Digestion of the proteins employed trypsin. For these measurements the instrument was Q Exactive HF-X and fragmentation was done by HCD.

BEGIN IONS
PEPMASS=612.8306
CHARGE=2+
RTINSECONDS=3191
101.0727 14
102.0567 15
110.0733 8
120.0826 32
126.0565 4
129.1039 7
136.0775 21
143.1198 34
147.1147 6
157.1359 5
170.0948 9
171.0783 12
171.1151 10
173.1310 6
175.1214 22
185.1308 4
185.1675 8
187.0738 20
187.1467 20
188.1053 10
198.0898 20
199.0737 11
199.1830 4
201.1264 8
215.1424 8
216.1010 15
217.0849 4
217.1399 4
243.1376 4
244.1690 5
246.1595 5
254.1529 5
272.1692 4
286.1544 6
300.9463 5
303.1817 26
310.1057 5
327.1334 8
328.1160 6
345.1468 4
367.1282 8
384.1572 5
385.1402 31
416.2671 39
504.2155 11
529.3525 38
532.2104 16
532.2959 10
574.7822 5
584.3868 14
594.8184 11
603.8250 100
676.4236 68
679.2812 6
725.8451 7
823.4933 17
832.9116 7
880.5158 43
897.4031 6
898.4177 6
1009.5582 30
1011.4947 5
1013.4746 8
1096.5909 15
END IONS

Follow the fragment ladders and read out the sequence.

Neutral precursor mass: 1223.647 Da, from m/z 612.8306 at charge 2+.

The y series is read from the C-terminus and starts from water plus a proton (19.018):
y1 175.1214: +156.1036 = R
y2 303.1817: +128.0603 = Q
y3 416.2671: +113.0854 = L/I
y4 529.3525: +113.0854 = L/I
y5 676.4236: +147.0711 = F
y6 823.4933: +147.0697 = F
y7 880.5158: +57.0225 = G
y8 1009.5582: +129.0424 = E
y9 1096.5909: +87.0327 = S
Going from the last y ion to the whole peptide (MH+): 128.06 = Q

b series, read from the N-terminus, beginning at a proton (1.007):
b2 216.1010: +215.0937 = a gap that could be N + T, or Q + S
b3 345.1468: +129.0458 = E

Match: QSEGFFLIQR, calculated mass 1223.630 Da. Caveat: nothing in these steps tells L from I.

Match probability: 0.99
Ions assigned: 101.0727: a1; 102.0567: imm E; 120.0826: imm F; 175.1214: y1; 187.0738: int. EG; 188.1053: a2; 198.0898: b2-H2O; 199.0737: b2-NH3; 216.1010: b2; 217.0849: int. SE; 286.1544: y2-NH3; 303.1817: y2; 327.1334: b3-H2O; 328.1160: b3-NH3; 345.1468: b3; 384.1572: b4-H2O; 385.1402: b4-NH3; 416.2671: y3; 529.3525: y4; 532.2104: b5-NH3; 603.8250: prec-H2O 2+; 676.4236: y5; 679.2812: b6-NH3; 823.4933: y6; 880.5158: y7; 1009.5582: y8; 1096.5909: y9